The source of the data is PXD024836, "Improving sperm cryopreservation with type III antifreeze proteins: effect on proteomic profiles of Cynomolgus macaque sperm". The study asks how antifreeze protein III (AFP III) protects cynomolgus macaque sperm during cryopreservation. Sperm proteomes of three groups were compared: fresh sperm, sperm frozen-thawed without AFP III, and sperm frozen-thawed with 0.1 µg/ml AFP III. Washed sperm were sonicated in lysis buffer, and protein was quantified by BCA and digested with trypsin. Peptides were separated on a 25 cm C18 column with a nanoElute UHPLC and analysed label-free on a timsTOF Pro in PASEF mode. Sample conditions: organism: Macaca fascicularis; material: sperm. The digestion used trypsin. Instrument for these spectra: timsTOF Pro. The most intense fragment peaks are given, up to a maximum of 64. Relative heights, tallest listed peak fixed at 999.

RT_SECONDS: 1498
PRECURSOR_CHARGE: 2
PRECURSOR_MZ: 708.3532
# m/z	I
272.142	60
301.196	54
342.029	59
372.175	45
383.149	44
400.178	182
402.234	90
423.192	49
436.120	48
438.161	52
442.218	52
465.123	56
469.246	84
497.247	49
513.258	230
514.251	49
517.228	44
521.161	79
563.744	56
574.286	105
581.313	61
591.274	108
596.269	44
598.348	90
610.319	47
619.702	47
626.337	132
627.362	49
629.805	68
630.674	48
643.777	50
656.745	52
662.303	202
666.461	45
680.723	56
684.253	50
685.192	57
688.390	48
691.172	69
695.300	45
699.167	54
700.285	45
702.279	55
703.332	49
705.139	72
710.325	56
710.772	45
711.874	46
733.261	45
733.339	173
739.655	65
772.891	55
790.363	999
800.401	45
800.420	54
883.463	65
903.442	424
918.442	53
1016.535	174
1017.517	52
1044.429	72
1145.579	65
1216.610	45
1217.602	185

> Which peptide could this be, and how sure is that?
AQAELLGAADEATR
Estimated confidence: 0.99
Could also be: none found

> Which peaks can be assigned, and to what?
- 591.274: y5
- 662.303: y6
- 733.339: y7
- 790.363: y8
- 903.442: y9
- 1016.535: y10
- 1145.579: y11
- 1216.610: y12
- 400.178: b4
- 513.258: b5
- 626.337: b6
- 383.149: b4-NH3
- 598.348: a6

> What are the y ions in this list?
y5, y6, y7, y8, y9, y10, y11 and y12.

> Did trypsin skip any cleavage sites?
It has none.

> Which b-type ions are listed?
b4, b5 and b6.